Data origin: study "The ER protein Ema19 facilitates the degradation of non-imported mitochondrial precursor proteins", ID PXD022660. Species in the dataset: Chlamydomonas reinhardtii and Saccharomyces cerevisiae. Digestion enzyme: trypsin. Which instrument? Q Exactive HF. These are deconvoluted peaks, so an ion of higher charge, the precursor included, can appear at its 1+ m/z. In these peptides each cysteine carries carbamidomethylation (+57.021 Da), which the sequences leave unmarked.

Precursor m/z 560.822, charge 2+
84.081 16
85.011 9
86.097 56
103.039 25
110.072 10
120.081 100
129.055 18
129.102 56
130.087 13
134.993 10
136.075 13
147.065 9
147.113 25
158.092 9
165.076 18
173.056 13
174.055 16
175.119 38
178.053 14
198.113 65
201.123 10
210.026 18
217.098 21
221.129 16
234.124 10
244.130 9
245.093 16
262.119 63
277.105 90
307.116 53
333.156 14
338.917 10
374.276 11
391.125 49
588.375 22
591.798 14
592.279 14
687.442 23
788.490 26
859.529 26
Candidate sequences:
#1 FNATVVDKVK	0.99
PTMs: none | Formula: C51H85N13O15 | Backbone bonds with an ion: 6 of 9 | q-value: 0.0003 | Protein match: Cysteine--tRNA ligase (YNL247W, P53852) | Taxon: Saccharomyces cerevisiae | Precursor neutral mass: 1119.629 Da | Order taken from the database: F1-N2, V6-D7, K8-V9
Peak identities:
84.081	K-NH3 immonium
120.081	F immonium
129.102	y1-H2O
130.087	y1-NH3
147.113	y1
234.124	a2
245.093	b2-NH3
262.119	b2
333.156	b3
374.276	y3
588.375	y5
687.442	y6
788.490	y7
859.529	y8